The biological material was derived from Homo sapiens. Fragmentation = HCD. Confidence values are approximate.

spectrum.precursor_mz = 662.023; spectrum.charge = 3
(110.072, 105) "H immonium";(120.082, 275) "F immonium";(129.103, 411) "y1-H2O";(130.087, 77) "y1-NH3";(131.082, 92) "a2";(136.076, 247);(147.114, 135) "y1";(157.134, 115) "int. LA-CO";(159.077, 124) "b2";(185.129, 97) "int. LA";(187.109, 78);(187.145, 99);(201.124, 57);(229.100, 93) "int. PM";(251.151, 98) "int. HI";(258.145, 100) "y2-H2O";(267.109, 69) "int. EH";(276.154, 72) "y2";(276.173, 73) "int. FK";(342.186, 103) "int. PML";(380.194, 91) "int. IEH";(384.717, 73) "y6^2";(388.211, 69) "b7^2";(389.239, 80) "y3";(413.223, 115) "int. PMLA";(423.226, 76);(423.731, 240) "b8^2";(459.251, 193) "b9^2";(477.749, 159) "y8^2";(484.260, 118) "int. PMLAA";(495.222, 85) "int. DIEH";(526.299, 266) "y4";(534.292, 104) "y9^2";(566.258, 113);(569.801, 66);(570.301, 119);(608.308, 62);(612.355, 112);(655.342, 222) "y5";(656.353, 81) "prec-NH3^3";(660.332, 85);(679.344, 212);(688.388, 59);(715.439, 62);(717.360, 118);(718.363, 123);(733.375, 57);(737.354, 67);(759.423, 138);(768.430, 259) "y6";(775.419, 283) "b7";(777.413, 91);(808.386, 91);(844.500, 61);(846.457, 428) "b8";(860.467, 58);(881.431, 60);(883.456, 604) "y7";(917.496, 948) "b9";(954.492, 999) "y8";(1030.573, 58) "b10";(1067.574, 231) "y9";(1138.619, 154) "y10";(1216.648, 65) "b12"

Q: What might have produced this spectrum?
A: SAFKPMLAAIADIEHIEK (confidence 99%)

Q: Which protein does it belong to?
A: DNA ligase 4 (LIG4, P49917), residues 244 to 261.

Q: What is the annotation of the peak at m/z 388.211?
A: m/z 388.211 represents b7^2, namely the first 7 residues (SAFKPML), charge 2+.

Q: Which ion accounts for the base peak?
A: m/z 954.492 represents y8, namely the last 8 residues (ADIEHIEK), charge 1+.

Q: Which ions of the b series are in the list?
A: b2, b7, b8, b9, b10 and b12.